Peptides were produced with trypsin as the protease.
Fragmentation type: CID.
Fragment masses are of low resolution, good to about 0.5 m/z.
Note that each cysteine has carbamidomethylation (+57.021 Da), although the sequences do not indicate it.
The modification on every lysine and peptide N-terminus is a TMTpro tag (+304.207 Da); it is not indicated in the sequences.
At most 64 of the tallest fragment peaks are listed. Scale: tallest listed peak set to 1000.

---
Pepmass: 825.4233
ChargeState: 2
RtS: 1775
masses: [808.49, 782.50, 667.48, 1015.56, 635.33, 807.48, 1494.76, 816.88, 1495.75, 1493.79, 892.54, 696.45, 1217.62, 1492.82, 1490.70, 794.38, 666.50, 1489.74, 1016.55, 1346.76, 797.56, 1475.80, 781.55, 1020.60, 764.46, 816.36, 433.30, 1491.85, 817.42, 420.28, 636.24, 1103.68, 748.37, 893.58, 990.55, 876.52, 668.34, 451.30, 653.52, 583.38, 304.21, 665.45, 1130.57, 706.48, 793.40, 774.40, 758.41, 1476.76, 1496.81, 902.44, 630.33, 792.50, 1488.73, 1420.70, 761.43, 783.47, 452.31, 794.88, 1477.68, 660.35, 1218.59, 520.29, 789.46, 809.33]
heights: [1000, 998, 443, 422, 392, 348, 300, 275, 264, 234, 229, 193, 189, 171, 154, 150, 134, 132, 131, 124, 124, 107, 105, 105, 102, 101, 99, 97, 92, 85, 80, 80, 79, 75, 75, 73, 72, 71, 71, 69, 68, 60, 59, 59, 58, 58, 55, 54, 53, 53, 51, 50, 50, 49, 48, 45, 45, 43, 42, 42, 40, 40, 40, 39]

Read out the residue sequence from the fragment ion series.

The precursor appears at m/z 825.4233 with charge 2+; its neutral mass is 1648.832 Da.

y series read C-terminus first; origin at water plus a proton (19.018):
y2 304.21: +285.19 = a gap that may be E + R, or V + W (this step gives no order)
y ion 660.35: +356.14 = a stretch that the mass alone does not identify
y ion 774.40: +114.05 = N
y ion 902.44: +128.04 = Q
y ion 1015.56: +113.12 = L/I
y ion 1130.57: +115.01 = D
y ion 1217.62: +87.05 = S
Gap from the last y ion to MH+: 432.22 = Q with the terminal +304.21

b series, read from the N-terminus, starting from a proton (1.007):
b2 520.29: +519.28 = a gap that may be N + T, or Q + S, after taking off the terminal +304.21 (this step gives no order)
b3 635.33: +115.04 = D
b4 748.37: +113.04 = L/I
b5 876.52: +128.15 = Q
b6 990.55: +114.03 = N
b7 1103.68: +113.13 = L/I
b9 1346.76: +243.08 = a gap that may be D + Q, or E + N, or G + W, or R + S (this step gives no order)
b10 1475.80: +129.04 = E
Gap between the last b ion and the whole peptide (MH+, less water): 156.03 = R

That gives QSDLQNL{243.08}ER; these steps do not settle the rest. Mass does not tell L from I, so L stands for either.

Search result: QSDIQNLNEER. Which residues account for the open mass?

The gap of 243.08 is NE, calculated 243.086.
Its calculated mass is 1648.834 Da, and the precursor gives 1648.832.

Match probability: 99%
What each peak is: 1015.56 = y8; 635.33 = b3; 1217.62 = y10; 1016.55 = y8 isotope; 1346.76 = b9; 1475.80 = b10; 816.36 = prec-H2O(2+); 433.30 = b1 or y3; 636.24 = b3 isotope; 1103.68 = b7; 748.37 = b4; 990.55 = b6; 876.52 = b5; 304.21 = y2; 1130.57 = y9; 774.40 = y6; 1476.76 = b10 isotope; 902.44 = y7; 660.35 = y5; 1218.59 = y10 isotope; 520.29 = b2